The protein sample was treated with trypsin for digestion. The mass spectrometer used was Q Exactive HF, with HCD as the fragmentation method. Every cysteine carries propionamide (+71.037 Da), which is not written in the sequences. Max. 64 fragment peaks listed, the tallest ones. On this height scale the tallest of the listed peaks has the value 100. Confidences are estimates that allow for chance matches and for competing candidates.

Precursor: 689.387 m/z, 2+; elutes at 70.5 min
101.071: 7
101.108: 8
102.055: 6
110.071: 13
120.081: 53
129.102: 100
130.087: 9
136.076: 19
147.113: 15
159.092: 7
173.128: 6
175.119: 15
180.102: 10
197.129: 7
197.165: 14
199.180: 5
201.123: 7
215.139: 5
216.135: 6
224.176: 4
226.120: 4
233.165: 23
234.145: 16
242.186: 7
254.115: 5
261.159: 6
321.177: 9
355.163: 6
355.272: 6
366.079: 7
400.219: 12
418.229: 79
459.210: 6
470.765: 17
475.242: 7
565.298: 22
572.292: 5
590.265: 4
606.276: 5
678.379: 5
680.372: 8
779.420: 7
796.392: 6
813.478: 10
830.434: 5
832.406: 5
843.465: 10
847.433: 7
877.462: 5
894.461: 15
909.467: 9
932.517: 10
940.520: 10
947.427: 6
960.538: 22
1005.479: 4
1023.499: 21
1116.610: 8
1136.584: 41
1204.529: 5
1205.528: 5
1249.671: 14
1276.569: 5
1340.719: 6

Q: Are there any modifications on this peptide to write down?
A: No.

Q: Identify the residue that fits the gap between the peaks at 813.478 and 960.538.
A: The spacing of 147.060 matches phenylalanine (F), whose residue mass is 147.068.

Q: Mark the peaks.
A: {"y1 +K": 147.113, "y2 +S": 234.145, "y3 +S": 321.177, "y4 +P": 418.229, "y5 +F": 565.298, "y6 +L": 678.379, "y8 +DT": 894.461, "y9 +E": 1023.499, "y10 +L": 1136.584, "y11 +L": 1249.671, "b2 +KL": 242.186, "b3 +L": 355.272, "b7": 813.478, "b8 +F": 960.538, "y1-H2O": 129.102, "y1-NH3": 130.087, "y2-H2O": 216.135, "y4-H2O": 400.219, "b2-H2O": 224.176, "a1": 101.108, "int. TL-H2O": 197.129, "int. TL": 215.139, "int. LF-CO": 233.165, "int. LF": 261.159, "int. LEDT": 459.210, "Imm-E": 102.055, "Imm-F": 120.081}

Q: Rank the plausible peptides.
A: KLLEDTLFPSSK - 0.99